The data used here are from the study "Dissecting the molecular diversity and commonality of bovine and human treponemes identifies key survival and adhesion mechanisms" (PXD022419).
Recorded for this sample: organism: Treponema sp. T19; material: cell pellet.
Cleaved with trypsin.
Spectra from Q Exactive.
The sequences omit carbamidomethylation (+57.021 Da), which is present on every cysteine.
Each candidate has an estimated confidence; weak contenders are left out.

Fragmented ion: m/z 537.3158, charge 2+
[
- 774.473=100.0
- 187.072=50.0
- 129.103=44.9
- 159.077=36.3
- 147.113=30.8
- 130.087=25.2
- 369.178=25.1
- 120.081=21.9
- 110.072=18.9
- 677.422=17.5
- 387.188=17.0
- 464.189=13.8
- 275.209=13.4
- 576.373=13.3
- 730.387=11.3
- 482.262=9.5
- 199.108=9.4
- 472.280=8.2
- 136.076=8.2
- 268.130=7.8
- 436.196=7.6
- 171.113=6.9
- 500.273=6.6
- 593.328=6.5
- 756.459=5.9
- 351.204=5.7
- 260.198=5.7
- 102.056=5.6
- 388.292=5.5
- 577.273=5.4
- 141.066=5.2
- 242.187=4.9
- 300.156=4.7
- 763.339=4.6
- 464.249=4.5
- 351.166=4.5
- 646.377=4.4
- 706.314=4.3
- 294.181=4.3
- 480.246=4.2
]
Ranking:
* DALPTSTIKK | 70%
* DAIPTSTIKK | 25%
Mass alone cannot separate the I and L versions.
Ion assignments, taking the likeliest candidate: 129.103 (y1-H2O), 130.087 (y1-NH3), 147.113 (y1), 159.077 (a2), 171.113 (PT-CO internal), 187.072 (b2), 199.108 (PT internal), 242.187 (IK internal), 275.209 (y2), 300.156 (b3), 387.188 (PTST internal), 388.292 (y3), 480.246 (b5-H2O), 500.273 (PTSTI internal), 576.373 (y5), 677.422 (y6), 756.459 (y7-H2O), 774.473 (y7)